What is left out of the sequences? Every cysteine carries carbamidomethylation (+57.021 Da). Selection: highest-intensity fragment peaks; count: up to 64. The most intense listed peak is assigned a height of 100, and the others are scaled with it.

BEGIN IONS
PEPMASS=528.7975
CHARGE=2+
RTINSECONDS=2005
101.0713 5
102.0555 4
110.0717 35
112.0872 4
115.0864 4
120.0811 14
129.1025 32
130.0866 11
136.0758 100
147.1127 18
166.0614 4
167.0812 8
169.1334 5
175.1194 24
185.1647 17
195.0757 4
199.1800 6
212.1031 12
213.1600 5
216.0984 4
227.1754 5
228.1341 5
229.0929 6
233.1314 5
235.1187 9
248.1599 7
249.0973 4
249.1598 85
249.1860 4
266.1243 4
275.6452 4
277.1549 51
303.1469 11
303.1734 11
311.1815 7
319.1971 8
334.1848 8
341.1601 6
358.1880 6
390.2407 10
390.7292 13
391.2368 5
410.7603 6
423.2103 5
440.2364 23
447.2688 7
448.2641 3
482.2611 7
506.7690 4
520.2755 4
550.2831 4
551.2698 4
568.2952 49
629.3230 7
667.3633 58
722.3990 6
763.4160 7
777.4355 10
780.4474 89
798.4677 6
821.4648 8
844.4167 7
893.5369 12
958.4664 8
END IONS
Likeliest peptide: YLLVQHQR
P(correct): 0.90
PTMs: none | Chemical formula: C48H77N15O12 | Monoisotopic mass: 1055.5876 Da | Precursor error: -6.8 ppm | Backbone bonds with an ion: 7 of 7 | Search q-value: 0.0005 | Stretches of unproven order: none
Peak assignments:
175.1194 y1
303.1734 y2
440.2364 y3
568.2952 y4
667.3633 y5
334.1848 y5 2+
780.4474 y6
390.7292 y6 2+
893.5369 y7
447.2688 y7 2+
277.1549 b2
390.2407 b3
423.2103 y3-NH3
550.2831 y4-H2O
551.2698 y4-NH3
763.4160 y6-NH3
249.1598 a2
185.1647 int LV-CO
199.1800 int LL-CO
213.1600 int LV
227.1754 int LL
228.1341 int VQ
266.1243 int QH
101.0713 imm. Q
110.0717 imm. H
112.0872 imm. R-NH3
136.0758 imm. Y

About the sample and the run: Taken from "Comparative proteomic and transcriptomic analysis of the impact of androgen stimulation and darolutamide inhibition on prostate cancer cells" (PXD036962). Species of origin: Homo sapiens. Sample details: strain: VCaP; material: prostate cancer cell line. Digestion was done with trypsin. MS instrument: Q Exactive Plus | fragmentation: HCD.